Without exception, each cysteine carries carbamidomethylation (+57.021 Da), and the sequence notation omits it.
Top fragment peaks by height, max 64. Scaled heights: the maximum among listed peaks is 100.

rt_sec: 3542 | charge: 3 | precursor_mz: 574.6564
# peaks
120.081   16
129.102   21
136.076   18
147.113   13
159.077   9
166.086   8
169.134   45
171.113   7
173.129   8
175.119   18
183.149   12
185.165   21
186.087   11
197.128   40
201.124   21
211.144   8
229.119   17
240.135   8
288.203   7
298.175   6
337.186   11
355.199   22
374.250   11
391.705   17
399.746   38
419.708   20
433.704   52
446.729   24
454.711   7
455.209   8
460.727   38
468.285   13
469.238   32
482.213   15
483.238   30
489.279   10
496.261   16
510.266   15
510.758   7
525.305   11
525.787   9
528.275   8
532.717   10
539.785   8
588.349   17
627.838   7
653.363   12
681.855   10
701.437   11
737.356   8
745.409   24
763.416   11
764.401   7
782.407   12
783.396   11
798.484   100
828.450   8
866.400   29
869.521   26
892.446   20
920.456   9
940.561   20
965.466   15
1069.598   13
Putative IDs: {"(+26.02)-VATGLGQEAAPLVDKAR": "highly likely, 85%", "something else": "less likely, 15%"}
PTMs: an acetaldehyde adduct on the N-terminus | Theoretical neutral mass: 1720.9472 Da | Bonds covered: 14 of 16 | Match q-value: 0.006 | Source protein: Apolipoprotein A-II (apoa2, A0A8C4DAE6) | Residues: 90-106 | Organism: Dicentrarchus labrax | Order not shown by the fragments: V1-A2, K15-A16
Peak labels:
int. TG	159.077
a2+	169.134
int. GL	171.113
y1+	175.119
int. PL-CO	183.149
int. GQ	186.087
b2+	197.128
int. PL	211.144
int. AAP	240.135
b3+	298.175
b4-H2O+	337.186
b4+	355.199
y3+	374.250
y7++	399.746
b5+	468.285
y4+	489.279
b6+	525.305
y5+	588.349
y12++	627.838
b7+	653.363
y6+	701.437
y15++	763.416
b8-H2O+	764.401
b8+	782.407
y7+	798.484
y8+	869.521
y9+	940.561
y10+	1069.598

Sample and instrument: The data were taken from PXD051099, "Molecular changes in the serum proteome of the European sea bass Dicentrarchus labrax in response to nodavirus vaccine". Source organism: Dicentrarchus labrax. The peptides come from proteins digested with trypsin. Mass spectrometer used: Orbitrap Exploris 480.